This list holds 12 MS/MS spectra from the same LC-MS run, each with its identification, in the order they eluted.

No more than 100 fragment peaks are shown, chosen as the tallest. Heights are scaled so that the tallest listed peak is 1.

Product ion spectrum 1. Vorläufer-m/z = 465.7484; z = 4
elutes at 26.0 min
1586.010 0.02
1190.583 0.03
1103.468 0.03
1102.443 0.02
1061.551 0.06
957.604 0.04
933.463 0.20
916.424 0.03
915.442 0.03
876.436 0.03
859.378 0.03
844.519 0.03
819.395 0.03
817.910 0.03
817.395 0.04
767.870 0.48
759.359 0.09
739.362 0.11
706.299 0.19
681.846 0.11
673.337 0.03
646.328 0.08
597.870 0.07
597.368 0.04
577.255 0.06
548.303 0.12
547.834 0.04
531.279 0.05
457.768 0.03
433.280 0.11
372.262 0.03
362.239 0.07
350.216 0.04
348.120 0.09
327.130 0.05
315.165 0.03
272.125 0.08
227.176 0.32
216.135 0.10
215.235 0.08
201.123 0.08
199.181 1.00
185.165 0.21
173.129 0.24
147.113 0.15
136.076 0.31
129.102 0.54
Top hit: IIVGDATEKGEAQDASKK - 99%
Monoisotopic mass: 1858.9636 Da
Explained intensity: 69%
From protein: Splicing factor 45 (Rbm17, Q8JZX4)
What each peak is:
129.102 y1-H2O+
147.113 y1+
199.181 a2+
216.135 internal SK
227.176 b2+
272.125 internal VGD
315.165 internal EKG
362.239 y3+
433.280 y4+
531.279 y10++
548.303 y5+
646.328 y12++
673.337 y13-NH3++
681.846 y13++
739.362 y14++
759.359 y15-NH3++
767.870 y15++
817.395 y16++
876.436 y8+
915.442 y9-H2O+
916.424 y9-NH3+
933.463 y9+
1061.551 y10+
1190.583 y11+

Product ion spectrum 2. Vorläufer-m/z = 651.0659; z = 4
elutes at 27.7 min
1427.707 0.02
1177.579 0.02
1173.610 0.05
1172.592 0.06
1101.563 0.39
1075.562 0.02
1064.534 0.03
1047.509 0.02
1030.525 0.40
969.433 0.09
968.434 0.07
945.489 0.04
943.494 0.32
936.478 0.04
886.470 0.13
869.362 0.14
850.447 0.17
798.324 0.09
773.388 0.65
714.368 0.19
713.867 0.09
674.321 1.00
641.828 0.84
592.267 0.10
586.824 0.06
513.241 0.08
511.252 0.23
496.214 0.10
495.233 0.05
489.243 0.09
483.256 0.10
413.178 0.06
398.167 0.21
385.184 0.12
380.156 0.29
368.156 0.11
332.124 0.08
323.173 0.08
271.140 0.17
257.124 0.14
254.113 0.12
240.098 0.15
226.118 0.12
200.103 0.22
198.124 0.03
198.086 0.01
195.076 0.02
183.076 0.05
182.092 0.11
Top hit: QQQQQQQQQQQQQQQEQLYK - 90%
Monoisotopic mass: 2600.2328 Da
Explained intensity: 11%
From protein: Protein PRRC2B (Prrc2b, Q7TPM1)
What each peak is:
240.098 b2-NH3+
257.124 b2+
368.156 b3-NH3+
385.184 b3+
495.233 b4-H2O+
496.214 b4-NH3+
513.241 b4+
936.478 y7+
1047.509 y8-NH3+
1064.534 y8+

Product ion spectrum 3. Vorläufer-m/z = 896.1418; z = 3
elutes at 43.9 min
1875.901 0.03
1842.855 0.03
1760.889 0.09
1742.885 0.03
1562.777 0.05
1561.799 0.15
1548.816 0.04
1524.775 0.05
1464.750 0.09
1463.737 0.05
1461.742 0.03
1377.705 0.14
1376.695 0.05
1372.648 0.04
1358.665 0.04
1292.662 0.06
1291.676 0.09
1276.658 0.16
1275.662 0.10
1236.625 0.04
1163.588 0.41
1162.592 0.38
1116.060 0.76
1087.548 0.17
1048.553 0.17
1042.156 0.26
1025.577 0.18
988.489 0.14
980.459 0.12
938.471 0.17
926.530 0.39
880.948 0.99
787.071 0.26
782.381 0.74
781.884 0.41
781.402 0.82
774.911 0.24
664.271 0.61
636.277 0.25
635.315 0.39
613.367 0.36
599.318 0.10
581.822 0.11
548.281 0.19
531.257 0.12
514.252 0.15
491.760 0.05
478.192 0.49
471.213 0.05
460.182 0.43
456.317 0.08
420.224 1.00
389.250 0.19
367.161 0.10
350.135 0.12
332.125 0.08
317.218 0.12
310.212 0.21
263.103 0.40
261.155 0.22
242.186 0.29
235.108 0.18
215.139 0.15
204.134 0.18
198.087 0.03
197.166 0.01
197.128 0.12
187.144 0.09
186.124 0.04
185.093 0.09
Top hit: LTLKGGAAVDPDSGLEHSAHVLEKGGK - 90%
Monoisotopic mass: 2685.4086 Da
Explained intensity: 35%
From protein: Poly [ADP-ribose] polymerase 1 (Parp1, P11103)
What each peak is:
186.124 y2-H2O+
187.144 a2+
197.128 b2-H2O+
204.134 y2+
215.139 b2+
261.155 y3+
310.212 b3-H2O+
389.250 y4+
456.317 b4+
581.822 y11++
613.367 y6-H2O+
774.911 y15++
787.071 y24+++
880.948 y17++
926.530 b10+
938.471 y18++
1025.577 y10+
1087.548 y22++
1116.060 y23++
1291.676 y12+
1524.775 b16+
1548.816 y15+
1742.885 y17-H2O+
1760.889 y17+
1875.901 y18+

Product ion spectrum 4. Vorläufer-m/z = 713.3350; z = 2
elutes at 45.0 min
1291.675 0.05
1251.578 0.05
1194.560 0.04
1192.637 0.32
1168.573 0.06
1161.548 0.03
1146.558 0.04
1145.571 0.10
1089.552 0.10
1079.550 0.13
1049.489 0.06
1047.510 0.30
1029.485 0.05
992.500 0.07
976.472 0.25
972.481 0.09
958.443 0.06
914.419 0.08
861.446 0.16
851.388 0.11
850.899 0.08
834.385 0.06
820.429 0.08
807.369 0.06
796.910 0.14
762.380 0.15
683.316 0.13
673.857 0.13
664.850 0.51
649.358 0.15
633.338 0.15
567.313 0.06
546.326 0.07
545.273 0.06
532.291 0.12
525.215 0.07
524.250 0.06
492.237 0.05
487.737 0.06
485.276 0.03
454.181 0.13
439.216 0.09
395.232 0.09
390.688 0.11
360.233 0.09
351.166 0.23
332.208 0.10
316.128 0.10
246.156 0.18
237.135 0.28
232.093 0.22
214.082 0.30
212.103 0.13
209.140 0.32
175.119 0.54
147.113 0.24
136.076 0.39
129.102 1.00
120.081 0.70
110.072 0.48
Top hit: SSGFADVETHFTK - 99%
Monoisotopic mass: 1424.6572 Da
Explained intensity: 43%
From protein: Zinc finger protein 280B (Zfp280b, Q505F4)
What each peak is:
110.072 imm. H
120.081 imm. F
129.102 y1-H2O+
147.113 y1+
214.082 b3-H2O+
232.093 b3+
395.232 y3+
524.250 y9++
532.291 y4+
633.338 y5+
762.380 y6+
861.446 y7+
976.472 y8+
1029.485 y9-H2O+
1047.510 y9+
1194.560 y10+

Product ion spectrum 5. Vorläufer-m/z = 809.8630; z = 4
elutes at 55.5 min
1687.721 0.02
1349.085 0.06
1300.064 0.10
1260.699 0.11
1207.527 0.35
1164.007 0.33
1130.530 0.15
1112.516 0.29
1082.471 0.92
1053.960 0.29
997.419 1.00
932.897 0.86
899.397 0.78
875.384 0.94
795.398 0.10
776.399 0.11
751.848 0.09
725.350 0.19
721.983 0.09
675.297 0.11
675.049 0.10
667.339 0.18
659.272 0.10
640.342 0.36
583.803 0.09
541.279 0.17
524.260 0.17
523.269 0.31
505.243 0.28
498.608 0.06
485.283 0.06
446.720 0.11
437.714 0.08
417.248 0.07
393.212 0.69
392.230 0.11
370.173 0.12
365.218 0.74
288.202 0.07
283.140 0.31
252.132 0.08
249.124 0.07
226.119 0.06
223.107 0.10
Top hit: QPAIMPGQSYGLEDGSCSYKDFSESRNNR - 90%
Monoisotopic mass: 3235.4299 Da
Explained intensity: 72%
From protein: Heterogeneous nuclear ribonucleoprotein L (Hnrnpl, Q8R081)
What each peak is:
226.119 b2+
283.140 internal PGQ
370.173 internal PGQS
392.230 b4-H2O+
393.212 b4-NH3+
505.243 y8++
523.269 b5-H2O+
541.279 b5+
721.983 y19+++
751.848 y12++
875.384 y15++
899.397 y24+++
932.897 y16++
997.419 y17++
1053.960 y18++
1082.471 y19++
1112.516 b11-H2O+
1130.530 b11+
1164.007 y20++
1207.527 y21++
1300.064 y23++

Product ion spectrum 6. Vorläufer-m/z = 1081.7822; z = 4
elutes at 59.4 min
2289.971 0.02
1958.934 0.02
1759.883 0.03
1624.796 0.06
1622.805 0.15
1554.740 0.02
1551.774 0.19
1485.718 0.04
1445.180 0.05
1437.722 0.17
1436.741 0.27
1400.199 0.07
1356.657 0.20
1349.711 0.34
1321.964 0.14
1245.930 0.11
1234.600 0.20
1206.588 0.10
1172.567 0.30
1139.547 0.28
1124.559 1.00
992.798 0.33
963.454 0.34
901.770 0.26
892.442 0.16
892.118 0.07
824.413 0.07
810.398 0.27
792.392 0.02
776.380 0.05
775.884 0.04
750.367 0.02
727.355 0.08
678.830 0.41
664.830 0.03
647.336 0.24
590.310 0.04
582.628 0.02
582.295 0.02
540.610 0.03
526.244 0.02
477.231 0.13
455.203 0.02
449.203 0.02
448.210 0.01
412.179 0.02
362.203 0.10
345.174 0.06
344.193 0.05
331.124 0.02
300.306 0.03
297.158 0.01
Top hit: RGPSRYGPQYGHPPPPPPPPDYGPHADSPVLMVYGLDQSK - 90%
Monoisotopic mass: 4323.0960 Da
Explained intensity: 67%
From protein: Heterogeneous nuclear ribonucleoprotein L (Hnrnpl, Q8R081)
What each peak is:
331.124 internal DQS
344.193 y3-H2O+
345.174 y3-NH3+
362.203 y3+
449.203 internal YGLD
455.203 internal YGHP
477.231 y4+
582.295 b16+++
582.628 b16+++ isotope
590.310 y5+
647.336 y6+
678.830 b12++
727.355 b13++
775.884 b14++
776.380 y14++
792.392 y7-H2O+
810.398 y7+
824.413 b15++
892.442 y8-NH3+
963.454 b27+++
1124.559 b21++
1234.600 b23++
1349.711 y12+
1356.657 b12+
1436.741 y13+
1551.774 y14+
1622.805 y15+
1759.883 y16+

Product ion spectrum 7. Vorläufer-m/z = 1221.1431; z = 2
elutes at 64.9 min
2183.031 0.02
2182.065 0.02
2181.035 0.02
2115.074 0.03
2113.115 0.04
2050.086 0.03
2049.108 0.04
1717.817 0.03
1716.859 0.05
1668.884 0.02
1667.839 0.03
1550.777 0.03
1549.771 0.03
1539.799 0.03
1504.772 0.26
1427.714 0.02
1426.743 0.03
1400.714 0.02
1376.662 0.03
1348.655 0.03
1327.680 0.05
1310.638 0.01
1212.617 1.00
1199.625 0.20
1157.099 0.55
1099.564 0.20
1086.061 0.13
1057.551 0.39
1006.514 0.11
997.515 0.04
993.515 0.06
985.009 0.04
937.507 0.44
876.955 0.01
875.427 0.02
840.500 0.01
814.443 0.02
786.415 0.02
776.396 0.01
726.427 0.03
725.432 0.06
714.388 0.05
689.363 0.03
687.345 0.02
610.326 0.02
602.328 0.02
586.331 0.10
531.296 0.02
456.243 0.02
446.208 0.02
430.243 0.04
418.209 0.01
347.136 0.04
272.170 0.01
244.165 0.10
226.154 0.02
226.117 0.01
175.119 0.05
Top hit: IVDQIRPDRQTLMWSATWPK - 99%
Monoisotopic mass: 2440.2685 Da
Explained intensity: 62%
What each peak is:
226.154 y2-H2O+
244.165 y2+
430.243 y3+
456.243 b4+
531.296 y4+
602.328 y5+
689.363 y6+
725.432 b6+
875.427 y7+
876.955 b14++
937.507 b8+
985.009 y16-NH3++
993.515 y16++
997.515 b17-H2O++
1006.514 b17++
1057.551 y17++
1099.564 b18++
1212.617 precursor-NH3++
1348.655 y11+
1504.772 y12+
1716.859 y14+

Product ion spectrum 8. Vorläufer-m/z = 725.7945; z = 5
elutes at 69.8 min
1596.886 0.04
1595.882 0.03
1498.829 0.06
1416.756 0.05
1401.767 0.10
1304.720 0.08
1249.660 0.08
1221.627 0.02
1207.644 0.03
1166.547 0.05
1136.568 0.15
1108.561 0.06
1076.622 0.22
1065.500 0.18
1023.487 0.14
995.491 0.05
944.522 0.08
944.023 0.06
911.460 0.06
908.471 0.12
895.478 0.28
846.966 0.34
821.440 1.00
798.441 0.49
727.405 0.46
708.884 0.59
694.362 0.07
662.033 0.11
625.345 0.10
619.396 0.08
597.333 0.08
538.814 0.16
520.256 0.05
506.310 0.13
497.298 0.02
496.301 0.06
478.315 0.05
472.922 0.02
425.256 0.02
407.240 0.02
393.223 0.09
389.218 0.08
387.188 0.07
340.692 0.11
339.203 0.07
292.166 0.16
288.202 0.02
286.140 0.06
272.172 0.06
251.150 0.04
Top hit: VGVHLLEPATRDGAPQPPPPPPPPMPLQLEAHLR - 99%
Monoisotopic mass: 3623.9399 Da
Explained intensity: 73%
From protein: Proline-rich protein 12 (Prr12, E9PYL2)
What each peak is:
251.150 internal HL
288.202 y2+
292.166 internal PPP
339.203 internal PLQ
389.218 internal PPPP
393.223 b4+
407.240 internal GVHL
425.256 y3+
472.922 b14+++
478.315 a5+
496.301 y4+
506.310 b5+
520.256 internal PPPPM
538.814 y9++
597.333 y16+++
619.396 b6+
625.345 y5+
662.033 y18+++
708.884 b14++
798.441 y14++
821.440 b16++
846.966 y15++
895.478 y16++
944.023 y17++
944.522 y17++ isotope
1076.622 y9+
1207.644 y10+
1304.720 y11+
1401.767 y12+
1416.756 b14+
1498.829 y13+
1595.882 y14+
1596.886 y14+ isotope

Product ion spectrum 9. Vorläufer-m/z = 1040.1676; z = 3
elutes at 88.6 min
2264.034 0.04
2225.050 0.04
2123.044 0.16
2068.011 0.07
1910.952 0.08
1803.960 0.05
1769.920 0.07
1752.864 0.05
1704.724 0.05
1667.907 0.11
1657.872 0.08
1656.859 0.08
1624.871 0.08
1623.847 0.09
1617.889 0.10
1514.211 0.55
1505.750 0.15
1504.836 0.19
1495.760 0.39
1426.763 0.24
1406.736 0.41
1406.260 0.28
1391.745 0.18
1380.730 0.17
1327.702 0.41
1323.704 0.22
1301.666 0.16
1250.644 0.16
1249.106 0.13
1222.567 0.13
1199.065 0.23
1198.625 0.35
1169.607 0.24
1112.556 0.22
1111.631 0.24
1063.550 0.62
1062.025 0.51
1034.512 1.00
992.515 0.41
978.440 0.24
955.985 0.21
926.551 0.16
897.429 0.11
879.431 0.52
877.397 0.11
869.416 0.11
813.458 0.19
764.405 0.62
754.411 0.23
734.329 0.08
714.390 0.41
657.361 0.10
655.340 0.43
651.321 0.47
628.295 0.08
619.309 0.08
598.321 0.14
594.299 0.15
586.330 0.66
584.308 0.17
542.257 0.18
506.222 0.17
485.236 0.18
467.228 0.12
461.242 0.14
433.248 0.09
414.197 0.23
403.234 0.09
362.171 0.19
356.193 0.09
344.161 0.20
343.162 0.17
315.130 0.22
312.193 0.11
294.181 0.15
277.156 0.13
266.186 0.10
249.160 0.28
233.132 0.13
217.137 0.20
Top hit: M[Oxidation]LPTYVCATPDGTEKGDFLALDLGGTNFR - 95%
Monoisotopic mass: 3117.4787 Da
Explained intensity: 37%
From protein: Hexokinase-2 (Hk2, O08528)
What each peak is:
233.132 a2+
294.181 b3-CH4SO+
312.193 internal LPT
343.162 internal DLGG
344.161 internal PTY-H2O
362.171 internal PTY
461.242 internal PTYV
594.299 y5+
628.295 internal PDGTEK
651.321 y6+
657.361 b6-CH4SO+
764.405 y7+
877.397 b8-H2O+
879.431 y8+
955.985 y18++
978.440 b9-H2O+
992.515 y9+
1062.025 y20++
1063.550 y10+
1112.556 y21++
1249.106 y24++
1323.704 y12+
1495.760 y14+
1623.847 y15+
1910.952 y18+
2123.044 y20+

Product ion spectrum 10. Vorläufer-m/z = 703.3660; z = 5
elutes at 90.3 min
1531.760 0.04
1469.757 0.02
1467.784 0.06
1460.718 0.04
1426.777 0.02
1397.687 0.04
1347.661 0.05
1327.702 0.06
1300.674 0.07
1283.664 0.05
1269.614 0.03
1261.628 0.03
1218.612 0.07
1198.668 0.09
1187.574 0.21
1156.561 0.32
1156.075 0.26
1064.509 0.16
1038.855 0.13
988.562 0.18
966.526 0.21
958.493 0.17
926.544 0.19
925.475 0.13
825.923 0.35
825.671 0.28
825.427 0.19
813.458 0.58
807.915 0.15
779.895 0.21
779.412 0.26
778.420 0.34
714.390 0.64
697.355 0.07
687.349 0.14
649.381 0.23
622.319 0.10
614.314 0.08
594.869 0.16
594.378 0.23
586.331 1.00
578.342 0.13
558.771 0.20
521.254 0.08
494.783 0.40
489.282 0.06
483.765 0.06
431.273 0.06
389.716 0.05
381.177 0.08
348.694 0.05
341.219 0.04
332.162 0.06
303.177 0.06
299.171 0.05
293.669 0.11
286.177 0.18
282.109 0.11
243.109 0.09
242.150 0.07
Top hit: TIALNQVEDVRTVLEHYALEDDPLEAFKQR - 90%
Monoisotopic mass: 3511.7947 Da
Explained intensity: 20%
From protein: Mitochondrial import inner membrane translocase subunit TIM50 (Timm50, Q9D880)
What each peak is:
286.177 b3+
299.171 internal ALN
303.177 y2+
389.716 y6++
431.273 y3+
494.783 y8++
578.342 y4+
649.381 y5+
778.420 y6+
988.562 y8+
1038.855 y26+++
1218.612 y10+
1347.661 y11+

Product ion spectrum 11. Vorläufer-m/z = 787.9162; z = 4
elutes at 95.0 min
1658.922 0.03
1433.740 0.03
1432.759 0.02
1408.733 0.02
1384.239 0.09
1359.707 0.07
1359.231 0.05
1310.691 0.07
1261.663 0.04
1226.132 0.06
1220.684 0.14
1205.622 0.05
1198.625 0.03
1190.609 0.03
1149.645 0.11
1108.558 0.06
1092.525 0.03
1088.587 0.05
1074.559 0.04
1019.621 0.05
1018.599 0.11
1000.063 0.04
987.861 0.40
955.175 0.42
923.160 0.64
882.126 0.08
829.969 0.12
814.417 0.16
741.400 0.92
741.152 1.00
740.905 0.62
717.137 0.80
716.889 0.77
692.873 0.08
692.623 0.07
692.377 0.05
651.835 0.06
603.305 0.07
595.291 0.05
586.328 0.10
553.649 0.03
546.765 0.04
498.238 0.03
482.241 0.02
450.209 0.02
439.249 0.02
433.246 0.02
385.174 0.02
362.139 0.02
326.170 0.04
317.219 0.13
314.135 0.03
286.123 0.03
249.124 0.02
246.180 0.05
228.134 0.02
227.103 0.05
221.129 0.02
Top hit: GMPPPSNWRQPELPEVIAMLGFRLDAVK - 90%
Monoisotopic mass: 3147.6362 Da
Explained intensity: 46%
What each peak is:
246.180 y2+
286.123 b3+
317.219 y3+
553.649 y15+++
740.905 y26++++
741.152 y26++++ isotope
741.400 y26++++ 2nd isotope
829.969 y15++
955.175 y25+++
1018.599 y9+
1149.645 y10+
1220.684 y11+
1359.231 b24++
1658.922 y15+

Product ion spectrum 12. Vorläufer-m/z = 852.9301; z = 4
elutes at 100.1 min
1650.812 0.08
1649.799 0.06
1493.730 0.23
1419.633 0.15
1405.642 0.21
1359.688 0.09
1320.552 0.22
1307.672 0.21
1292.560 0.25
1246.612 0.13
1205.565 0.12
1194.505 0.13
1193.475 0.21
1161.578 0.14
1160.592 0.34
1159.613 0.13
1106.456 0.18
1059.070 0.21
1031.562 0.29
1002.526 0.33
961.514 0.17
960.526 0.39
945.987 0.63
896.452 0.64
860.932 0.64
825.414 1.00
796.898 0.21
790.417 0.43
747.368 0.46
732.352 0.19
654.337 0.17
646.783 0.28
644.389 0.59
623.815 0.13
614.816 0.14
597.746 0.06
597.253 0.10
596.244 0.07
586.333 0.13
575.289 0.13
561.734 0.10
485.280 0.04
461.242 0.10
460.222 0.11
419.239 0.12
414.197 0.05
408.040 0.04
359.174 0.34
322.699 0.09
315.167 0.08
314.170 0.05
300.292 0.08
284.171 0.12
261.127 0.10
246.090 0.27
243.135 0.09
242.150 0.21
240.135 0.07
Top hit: NMITGTSQADCAVLIVAAGVGEFEAGISKNGQTR - 99%
Monoisotopic mass: 3407.6813 Da
Explained intensity: 63%
What each peak is:
242.150 internal VAA
246.090 b2+
359.174 b3+
460.222 b4+
461.242 y4+
575.289 y5+
654.337 y12++
747.368 y14++
790.417 y7+
796.898 y15++
825.414 y16++
860.932 y17++
896.452 y18++
945.987 y19++
960.526 y9+
1002.526 y20++
1031.562 y10+
1059.070 y21++
1160.592 y11+
1292.560 b13+
1307.672 y12+
1405.642 b14+
1493.730 y14+

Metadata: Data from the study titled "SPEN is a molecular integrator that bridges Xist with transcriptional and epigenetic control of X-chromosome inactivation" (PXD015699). The sample was taken from Mus musculus. Experimental condition: material: nuclear extract; extract: GFP-trap immunoprecipitate. The protein sample was treated with trypsin for digestion. Precursors were fragmented using HCD; instrument: Q Exactive HF-X.